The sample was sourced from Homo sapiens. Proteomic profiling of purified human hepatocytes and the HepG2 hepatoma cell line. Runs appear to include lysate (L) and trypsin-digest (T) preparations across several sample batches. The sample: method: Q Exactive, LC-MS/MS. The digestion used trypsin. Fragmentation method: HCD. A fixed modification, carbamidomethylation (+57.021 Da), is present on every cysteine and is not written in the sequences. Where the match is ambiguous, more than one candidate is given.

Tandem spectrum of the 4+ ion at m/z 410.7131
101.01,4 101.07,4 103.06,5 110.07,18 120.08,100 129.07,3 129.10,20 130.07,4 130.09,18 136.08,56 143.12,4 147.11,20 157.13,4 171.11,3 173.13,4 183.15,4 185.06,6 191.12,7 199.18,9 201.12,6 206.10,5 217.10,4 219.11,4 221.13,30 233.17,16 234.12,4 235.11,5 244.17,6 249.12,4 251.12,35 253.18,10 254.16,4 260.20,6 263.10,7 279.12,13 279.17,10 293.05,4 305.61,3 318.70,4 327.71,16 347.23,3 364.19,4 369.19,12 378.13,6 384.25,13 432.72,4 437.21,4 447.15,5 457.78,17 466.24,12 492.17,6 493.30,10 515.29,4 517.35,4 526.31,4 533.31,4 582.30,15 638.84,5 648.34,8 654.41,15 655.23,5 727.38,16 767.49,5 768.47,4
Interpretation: FDDNYAFLHRTLK - 99%
PTMs: none | Chemical formula: C76H110N20O21 | Precursor error: +4.8 ppm | Bond coverage: 10 of 12 | From protein: DNA dC->dU-editing enzyme APOBEC-3F (APOBEC3F, Q8IUX4) | Species: Homo sapiens
Identified fragments: y1 147.11, y2 260.20, y4 517.35, y5 654.41, y5²⁺ 327.71, y6 767.49, y6²⁺ 384.25, y7²⁺ 457.78, y8²⁺ 493.30, b2 263.10, b3 378.13, b4 492.17, b5 655.23, y1-H2O 129.10, y1-NH3 130.09, y5-H2O²⁺ 318.70, a2 235.11, int AF-CO 191.12, int AF 219.11, immonium H 110.07, immonium F 120.08, immonium Y 136.08